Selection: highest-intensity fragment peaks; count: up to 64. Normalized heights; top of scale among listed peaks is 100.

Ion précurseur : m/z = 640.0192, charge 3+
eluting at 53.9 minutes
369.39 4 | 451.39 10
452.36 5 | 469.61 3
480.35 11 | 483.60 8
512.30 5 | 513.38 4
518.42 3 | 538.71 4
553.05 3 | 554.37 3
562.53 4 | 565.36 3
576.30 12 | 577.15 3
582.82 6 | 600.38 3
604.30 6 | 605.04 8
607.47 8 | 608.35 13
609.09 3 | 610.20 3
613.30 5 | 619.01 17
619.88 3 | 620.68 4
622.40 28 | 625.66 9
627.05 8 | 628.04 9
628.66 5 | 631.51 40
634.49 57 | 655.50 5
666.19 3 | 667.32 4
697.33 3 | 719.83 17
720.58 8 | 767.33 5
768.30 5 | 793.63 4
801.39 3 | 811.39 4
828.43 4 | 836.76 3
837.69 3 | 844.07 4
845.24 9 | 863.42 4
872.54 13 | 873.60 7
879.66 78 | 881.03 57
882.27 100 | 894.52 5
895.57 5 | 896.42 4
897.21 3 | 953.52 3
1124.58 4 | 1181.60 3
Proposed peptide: [TMTpro]-K[TMTpro]NNWTGEFSAR - confident
Molecular formula: C73[13C]14H134N20[15N]4O24; Mass error: +0.2 ppm; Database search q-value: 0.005; Organism: Homo sapiens; Order not fixed by the main ion series: S9-A10
Identified fragments:
  719.83 b7++
  872.54 b10++
  576.30 b4++
  480.35 y4
  627.05 b5++
  767.33 y7
  655.50 b6++
  793.63 b8++
  666.19 y6
  953.52 y8
  1181.60 y10

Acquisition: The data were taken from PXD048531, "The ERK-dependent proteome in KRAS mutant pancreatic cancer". Origin (species): Homo sapiens. Recorded for this sample: material: cultured cells; health: pancreatic ductal adenocarcinoma (KRAS mutant); extract: total peptides (global proteome); multiplexed conditions: SCH772984 1 uM vs vehicle (DMSO), 1 h and 24 h; fraction: 16. The protease here was trypsin. Note that the data were acquired on Orbitrap Fusion Lumos with CID fragmentation. Fragment tolerance: 0.5 m/z.